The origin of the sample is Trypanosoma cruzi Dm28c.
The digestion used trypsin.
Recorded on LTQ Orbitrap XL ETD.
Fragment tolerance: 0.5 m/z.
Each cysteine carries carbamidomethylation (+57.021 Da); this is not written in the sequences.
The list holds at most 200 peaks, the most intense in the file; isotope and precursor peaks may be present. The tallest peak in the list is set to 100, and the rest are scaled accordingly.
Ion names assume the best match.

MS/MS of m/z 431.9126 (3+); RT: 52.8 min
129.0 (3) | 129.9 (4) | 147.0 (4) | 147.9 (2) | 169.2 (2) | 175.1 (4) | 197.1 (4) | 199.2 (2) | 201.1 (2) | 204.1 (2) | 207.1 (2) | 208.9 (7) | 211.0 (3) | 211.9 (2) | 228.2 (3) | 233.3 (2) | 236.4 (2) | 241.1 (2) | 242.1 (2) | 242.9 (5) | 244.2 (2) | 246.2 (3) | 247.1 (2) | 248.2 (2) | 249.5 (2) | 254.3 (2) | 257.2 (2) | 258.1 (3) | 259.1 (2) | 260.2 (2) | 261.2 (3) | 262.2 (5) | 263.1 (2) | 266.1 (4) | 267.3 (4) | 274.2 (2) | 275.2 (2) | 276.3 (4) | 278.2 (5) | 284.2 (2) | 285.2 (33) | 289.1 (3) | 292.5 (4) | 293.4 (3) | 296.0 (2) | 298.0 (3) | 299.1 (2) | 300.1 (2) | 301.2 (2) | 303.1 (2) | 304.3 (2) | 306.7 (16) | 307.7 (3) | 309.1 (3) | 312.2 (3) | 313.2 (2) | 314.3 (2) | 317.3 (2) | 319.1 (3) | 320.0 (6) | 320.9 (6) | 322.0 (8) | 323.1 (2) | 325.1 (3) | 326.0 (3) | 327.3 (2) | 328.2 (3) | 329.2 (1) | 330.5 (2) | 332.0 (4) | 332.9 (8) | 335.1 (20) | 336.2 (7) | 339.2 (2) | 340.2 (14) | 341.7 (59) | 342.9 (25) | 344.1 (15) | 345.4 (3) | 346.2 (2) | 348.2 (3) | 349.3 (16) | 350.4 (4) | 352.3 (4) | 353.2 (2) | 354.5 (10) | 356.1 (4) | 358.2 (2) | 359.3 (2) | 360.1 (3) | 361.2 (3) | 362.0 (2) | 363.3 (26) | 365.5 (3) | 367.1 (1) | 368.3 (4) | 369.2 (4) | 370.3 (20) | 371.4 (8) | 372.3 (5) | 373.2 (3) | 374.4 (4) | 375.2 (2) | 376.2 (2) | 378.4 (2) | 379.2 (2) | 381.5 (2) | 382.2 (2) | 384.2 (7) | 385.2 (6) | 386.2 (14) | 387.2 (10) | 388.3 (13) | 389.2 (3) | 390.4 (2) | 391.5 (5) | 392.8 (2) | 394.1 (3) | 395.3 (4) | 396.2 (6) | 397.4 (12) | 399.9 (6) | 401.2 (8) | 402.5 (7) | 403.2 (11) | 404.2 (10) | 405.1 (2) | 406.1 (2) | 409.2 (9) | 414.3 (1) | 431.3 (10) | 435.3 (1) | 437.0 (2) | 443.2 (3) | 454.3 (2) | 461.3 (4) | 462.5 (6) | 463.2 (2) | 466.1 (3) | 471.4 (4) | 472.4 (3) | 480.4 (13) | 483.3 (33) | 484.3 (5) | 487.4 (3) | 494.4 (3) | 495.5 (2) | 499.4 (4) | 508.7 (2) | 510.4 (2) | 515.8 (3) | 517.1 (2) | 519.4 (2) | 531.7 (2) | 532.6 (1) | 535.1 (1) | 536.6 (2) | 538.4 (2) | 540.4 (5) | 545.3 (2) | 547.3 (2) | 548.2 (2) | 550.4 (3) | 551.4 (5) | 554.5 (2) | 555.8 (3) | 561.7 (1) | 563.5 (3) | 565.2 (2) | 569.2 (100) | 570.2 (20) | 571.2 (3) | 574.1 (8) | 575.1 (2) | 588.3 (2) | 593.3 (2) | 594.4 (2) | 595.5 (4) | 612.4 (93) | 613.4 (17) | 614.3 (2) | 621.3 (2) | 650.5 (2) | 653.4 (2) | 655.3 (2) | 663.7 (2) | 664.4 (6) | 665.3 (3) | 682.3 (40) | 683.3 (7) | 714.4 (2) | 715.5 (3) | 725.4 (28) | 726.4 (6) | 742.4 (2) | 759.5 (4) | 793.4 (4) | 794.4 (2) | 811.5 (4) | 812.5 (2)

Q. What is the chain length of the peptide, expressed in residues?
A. The peptide is 11 residues long.

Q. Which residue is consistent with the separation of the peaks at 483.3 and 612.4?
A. Observed difference: 129.1. Matching residue: glutamate (E). Residue mass: 129.0.

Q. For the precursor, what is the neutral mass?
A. Applying (m/z − 1.00728) × 3 yields 1292.716 Da.

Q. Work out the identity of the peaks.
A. {"147.0": "y1 +K", "335.1": "y3 +GM", "569.2": "y5 +FS", "285.2": "y5++", "682.3": "y6 +L", "341.7": "y6++", "257.2": "b2 +KQ", "370.3": "b3 +I", "483.3": "b4 +L", "612.4": "b5 +E", "306.7": "b5++", "725.4": "b6 +L", "363.3": "b6++", "480.4": "b8++ +FS", "397.4": "y7-H2O++", "484.3": "b4 13C", "570.2": "y5 13C", "613.4": "b5 13C", "683.3": "y6 13C", "726.4": "b6 13C"}

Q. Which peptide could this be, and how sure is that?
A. KQILELFSGMK
Estimated confidence: 99%

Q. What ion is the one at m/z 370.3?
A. m/z 370.3 is b3: the first 3 residues (KQI), charge 1+.

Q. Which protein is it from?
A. RNA binding protein 1 (Q66XC8), residues 169 to 179; it is shared, with other genes numbering 9.

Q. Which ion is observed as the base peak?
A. It is y5 at m/z 569.2: the last 5 residues (FSGMK), charge 1+.

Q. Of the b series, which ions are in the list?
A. b2, b3, b4, b5, b6 and b8.